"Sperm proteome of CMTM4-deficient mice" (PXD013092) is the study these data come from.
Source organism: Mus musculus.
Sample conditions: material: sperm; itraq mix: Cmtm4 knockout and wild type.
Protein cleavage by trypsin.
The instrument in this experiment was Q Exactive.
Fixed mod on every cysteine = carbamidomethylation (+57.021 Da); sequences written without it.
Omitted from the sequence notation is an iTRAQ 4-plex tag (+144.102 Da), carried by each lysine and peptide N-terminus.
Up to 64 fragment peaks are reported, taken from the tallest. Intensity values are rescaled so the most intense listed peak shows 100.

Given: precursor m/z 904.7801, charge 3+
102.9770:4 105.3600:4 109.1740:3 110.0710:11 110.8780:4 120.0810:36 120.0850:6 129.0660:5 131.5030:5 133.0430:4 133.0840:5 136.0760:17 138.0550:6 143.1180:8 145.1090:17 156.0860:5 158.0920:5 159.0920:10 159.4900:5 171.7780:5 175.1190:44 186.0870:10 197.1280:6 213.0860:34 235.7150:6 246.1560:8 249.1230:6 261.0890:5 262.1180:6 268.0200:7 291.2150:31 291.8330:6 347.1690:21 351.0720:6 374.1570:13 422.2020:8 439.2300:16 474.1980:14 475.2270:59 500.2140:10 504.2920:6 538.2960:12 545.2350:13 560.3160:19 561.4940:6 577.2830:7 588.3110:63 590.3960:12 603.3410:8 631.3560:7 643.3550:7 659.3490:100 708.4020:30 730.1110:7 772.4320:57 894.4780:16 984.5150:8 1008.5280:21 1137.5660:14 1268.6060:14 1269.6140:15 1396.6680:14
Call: SDQIALPDFNAGAMENWGLVTYR (99%)
Chemical formula: C118[13C]3H182N31[15N]O37S
Calculated mass: 2711.3135 Da
Share of listed intensity explained: 76%
Backbone bonds with an ion: 15 of 22
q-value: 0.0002
From protein: Aminopeptidase N (Anpep, P97449)
Species: Mus musculus
Neutral mass: 2711.318 Da
Peak annotations: F immonium at 120.0810, internal AG at 129.0660, Y immonium at 136.0760, intact tag at 145.1090, y1-NH3 at 158.0920, W immonium at 159.0920, y1 at 175.1190, internal NA at 186.0870, internal PD at 213.0860, internal ME at 261.0890, internal FN at 262.1180, b2 at 347.1690, y3-NH3 at 422.2020, y3 at 439.2300, internal PDFN at 474.1980, b3 at 475.2270, y4 at 538.2960, internal PDFNA at 545.2350, a4 at 560.3160, b4 at 588.3110, a5 at 631.3560, b5 at 659.3490, y6 at 708.4020, b6 at 772.4320, y7 at 894.4780, b8 at 984.5150, y8 at 1008.5280, y9 at 1137.5660, y10 at 1268.6060, y10 isotope at 1269.6140, y12 at 1396.6680